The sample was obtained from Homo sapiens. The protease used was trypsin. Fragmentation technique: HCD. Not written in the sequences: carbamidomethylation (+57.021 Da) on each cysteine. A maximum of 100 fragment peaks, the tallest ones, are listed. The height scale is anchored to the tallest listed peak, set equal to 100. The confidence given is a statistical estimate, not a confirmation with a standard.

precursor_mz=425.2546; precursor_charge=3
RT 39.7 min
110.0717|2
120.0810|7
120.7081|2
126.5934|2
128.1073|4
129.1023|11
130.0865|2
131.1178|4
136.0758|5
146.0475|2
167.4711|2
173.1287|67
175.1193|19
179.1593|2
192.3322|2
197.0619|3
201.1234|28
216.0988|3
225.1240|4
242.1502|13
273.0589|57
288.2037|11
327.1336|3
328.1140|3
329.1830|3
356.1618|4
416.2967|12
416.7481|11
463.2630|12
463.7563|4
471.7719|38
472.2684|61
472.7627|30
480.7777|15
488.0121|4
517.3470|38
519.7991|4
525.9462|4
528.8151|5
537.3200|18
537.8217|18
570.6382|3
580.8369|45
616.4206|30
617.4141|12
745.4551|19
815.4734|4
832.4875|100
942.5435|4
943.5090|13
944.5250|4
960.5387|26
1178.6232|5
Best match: ISLQSEVTKLR
Conf.: 99%
Modified residues: none | Formula: C55H100N16O18 | Bond coverage: 10 of 10 | Protein: Translin-associated factor X-interacting protein 1 (TSNAXIP1, Q2TAA8) | Residues: 167-177
Explained peaks:
| m/z | ion |
|---|---|
| 832.4875 | y7 |
| 173.1287 | a2 |
| 472.2684 | y8-NH3²⁺ |
| 580.8369 | y10²⁺ |
| 471.7719 | y8-H2O²⁺ |
| 517.3470 | y4 |
| 616.4206 | y5 |
| 201.1234 | b2 |
| 960.5387 | y8 |
| 175.1193 | y1 |
| 745.4551 | y6 |
| 537.8217 | y9²⁺ 13C |
| 537.3200 | y9²⁺ |
| 480.7777 | y8²⁺ |
| 242.1502 | int. LQ |
| 416.2967 | y3 |
| 416.7481 | y7²⁺ |
| 288.2037 | y2 |
| 942.5435 | y8-H2O |
| 329.1830 | int. SLQ |
| 216.0988 | int. QS |